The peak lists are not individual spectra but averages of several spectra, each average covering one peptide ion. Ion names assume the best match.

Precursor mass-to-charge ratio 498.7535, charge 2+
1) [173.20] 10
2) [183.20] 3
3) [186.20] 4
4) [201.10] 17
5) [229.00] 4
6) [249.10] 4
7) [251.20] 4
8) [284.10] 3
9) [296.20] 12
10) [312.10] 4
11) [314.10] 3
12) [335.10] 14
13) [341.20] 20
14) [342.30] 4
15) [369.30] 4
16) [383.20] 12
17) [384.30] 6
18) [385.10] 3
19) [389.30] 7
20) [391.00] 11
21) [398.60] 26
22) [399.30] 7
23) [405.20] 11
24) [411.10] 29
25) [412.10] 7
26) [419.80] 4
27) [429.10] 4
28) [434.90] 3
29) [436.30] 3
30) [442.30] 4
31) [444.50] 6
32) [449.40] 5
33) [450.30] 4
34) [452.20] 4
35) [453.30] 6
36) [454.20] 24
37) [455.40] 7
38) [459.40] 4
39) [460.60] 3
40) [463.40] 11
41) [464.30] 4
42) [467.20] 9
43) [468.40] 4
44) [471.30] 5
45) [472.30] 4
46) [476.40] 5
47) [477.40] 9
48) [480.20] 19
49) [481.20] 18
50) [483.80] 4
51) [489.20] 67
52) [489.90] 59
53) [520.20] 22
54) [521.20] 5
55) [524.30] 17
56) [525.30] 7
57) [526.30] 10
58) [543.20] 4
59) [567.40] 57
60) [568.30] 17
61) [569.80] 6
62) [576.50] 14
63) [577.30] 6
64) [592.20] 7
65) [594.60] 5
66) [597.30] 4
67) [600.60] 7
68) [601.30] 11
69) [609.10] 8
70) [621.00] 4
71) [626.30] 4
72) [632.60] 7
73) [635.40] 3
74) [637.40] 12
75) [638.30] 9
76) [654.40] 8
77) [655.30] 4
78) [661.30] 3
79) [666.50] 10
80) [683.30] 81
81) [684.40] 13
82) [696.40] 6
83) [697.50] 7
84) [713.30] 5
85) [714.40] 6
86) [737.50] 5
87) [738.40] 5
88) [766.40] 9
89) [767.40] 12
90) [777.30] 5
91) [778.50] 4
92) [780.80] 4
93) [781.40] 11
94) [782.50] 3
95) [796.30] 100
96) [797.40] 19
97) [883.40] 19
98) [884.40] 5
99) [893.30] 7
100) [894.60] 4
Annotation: 405.20 y4; 520.20 y5; 683.30 y6; 796.30 y7; 398.60 y7(2+); 883.40 y8; 201.10 b2; 314.10 b3; 477.40 b4; 592.20 b5; 296.20 b3-H2O; 173.20 a2; 489.90 prec-H2O(2+); 521.20 y5 isotope; 684.40 y6 isotope; 797.40 y7 isotope; 884.40 y8 isotope
Peptide: LSLYDNSGK, probability 98%
Organism: Schizosaccharomyces pombe

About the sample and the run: Species of origin: Schizosaccharomyces pombe. For these spectra the fragmentation method was CID. Fragment m/z values are accurate only to about 0.5.